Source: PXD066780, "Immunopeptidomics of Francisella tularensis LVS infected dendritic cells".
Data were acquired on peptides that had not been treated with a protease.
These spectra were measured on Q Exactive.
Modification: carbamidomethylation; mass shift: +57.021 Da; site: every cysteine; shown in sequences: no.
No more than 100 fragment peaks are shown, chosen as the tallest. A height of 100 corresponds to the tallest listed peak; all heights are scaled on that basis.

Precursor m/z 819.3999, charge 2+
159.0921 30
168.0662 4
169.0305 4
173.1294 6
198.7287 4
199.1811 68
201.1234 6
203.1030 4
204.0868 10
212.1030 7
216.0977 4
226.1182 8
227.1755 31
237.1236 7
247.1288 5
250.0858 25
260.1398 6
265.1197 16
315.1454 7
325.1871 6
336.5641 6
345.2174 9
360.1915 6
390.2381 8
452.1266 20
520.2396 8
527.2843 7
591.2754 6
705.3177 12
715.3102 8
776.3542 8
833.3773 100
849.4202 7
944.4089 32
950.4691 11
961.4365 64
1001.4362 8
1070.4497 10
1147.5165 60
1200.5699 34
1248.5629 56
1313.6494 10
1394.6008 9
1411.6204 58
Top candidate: IIYTWQGANATRDE
Certainty: secure
Mods: none
Molecular formula: C72H108N20O24
Calculated mass: 1636.7845 Da
Mass error: +0.4 ppm
Share of listed intensity explained: 71%
Bonds covered: 9 of 13
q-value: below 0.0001
Protein match: Scinderin (Scin, Q60604)
Organism: Mus musculus
Stretches of unproven order: T11-E14
What each peak is: {"y(8)": 833.3773, "a(2)": 199.1811, "y(9)": 961.4365, "y(10)": 1147.5165, "y(12)": 1411.6204, "y(11)": 1248.5629, "y(9)-NH3": 944.4089, "b(2)": 227.1755, "imm(W)": 159.0921, "internal YT": 265.1197, "y(6)": 705.3177, "y(12)-NH3": 1394.6008, "y(4)": 520.2396, "y(7)": 776.3542, "b(3)": 390.2381, "internal YT-CO": 237.1236, "internal WQ": 315.1454, "y(5)": 591.2754}